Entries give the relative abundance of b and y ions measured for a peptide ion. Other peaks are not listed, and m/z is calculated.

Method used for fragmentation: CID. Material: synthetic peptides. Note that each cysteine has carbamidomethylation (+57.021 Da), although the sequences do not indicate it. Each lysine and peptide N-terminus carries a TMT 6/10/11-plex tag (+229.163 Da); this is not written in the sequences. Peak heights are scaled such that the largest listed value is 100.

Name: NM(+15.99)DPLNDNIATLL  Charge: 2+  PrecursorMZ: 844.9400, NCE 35
417.271: 25 = y4, 606.275: 50 = b3, 816.412: 75 = b5, 930.455: 25 = b6, 1045.482: 25 = b7, 1159.525: 50 = b8,
1272.609: 100 = b9, 1343.646: 50 = b10

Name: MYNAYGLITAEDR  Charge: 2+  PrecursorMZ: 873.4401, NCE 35
290.146: 27 = y2, 361.211: 46 = b1, 419.188: 3 = y3, 490.226: 9 = y4, 524.274: 39 = b2, 591.273: 27 = y5,
611.807: 4 = y11++, 638.317: 74 = b3, 704.357: 26 = y6, 709.354: 100 = b4, 817.441: 13 = y7, 929.439: 71 = b6,
1037.526: 67 = y9, 1042.523: 97 = b7, 1108.563: 47 = y10, 1155.607: 69 = b8, 1222.606: 60 = y11, 1256.655: 26 = b9,
1327.692: 8 = b10, 1385.670: 76 = y12, 1456.734: 39 = b11, 1571.761: 74 = b12

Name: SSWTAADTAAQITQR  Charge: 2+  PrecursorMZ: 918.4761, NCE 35
303.178: 1 = y2, 317.202: 5 = b1, 404.234: 12 = b2, 517.309: 3 = y4, 590.314: 15 = b3, 645.368: 6 = y5,
691.361: 23 = b4, 716.405: 11 = y6, 716.863: 3 = y13++, 762.398: 20 = b5, 787.442: 8 = y7, 833.435: 15 = b6,
888.490: 100 = y8, 948.462: 81 = b7, 1003.517: 18 = y9, 1049.510: 9 = b8, 1074.554: 22 = y10, 1120.547: 10 = b9,
1145.591: 22 = y11, 1191.584: 11 = b10, 1246.639: 24 = y12, 1319.643: 13 = b11, 1432.727: 17 = b12, 1519.750: 13 = y14,
1533.775: 1 = b13, 1661.833: 4 = b14

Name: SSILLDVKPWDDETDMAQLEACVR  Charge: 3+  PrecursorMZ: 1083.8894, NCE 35
317.202: 1 = b1, 404.234: 7 = b2, 434.218: 1 = y3, 438.224: 3 = y7++, 505.255: 12 = y4, 517.318: 13 = b3,
539.263: 1 = y9++, 630.402: 25 = b4, 634.298: 4 = y5, 647.300: 3 = y11++, 657.924: 45 = b8++, 743.486: 20 = b5,
747.382: 25 = y6, 769.335: 2 = y13++, 799.490: 2 = b10++, 857.003: 53 = b11++, 858.513: 100 = b6, 875.440: 4 = y7,
914.516: 24 = b12++, 919.888: 8 = y15++, 946.477: 13 = y8, 957.582: 24 = b7, 968.414: 10 = y16++, 979.038: 18 = b13++,
1029.562: 3 = b14++, 1077.518: 21 = y9, 1087.075: 1 = b15++, 1147.043: 22 = y17++, 1152.595: 19 = b16++, 1188.114: 29 = b17++,
1196.577: 82 = y18++, 1254.091: 24 = y19++, 1293.593: 12 = y11, 1308.685: 3 = b19++, 1310.633: 12 = y20++, 1314.840: 20 = b8,
1367.175: 23 = y21++, 1373.207: 14 = b20++, 1408.725: 5 = b21++, 1422.635: 34 = y12, 1423.717: 22 = y22++, 1467.233: 11 = y23++,
1537.662: 34 = y13, 1538.275: 35 = b23++, 1597.972: 2 = b10, 1652.689: 10 = y14, 1838.768: 2 = y15, 1935.821: 23 = y16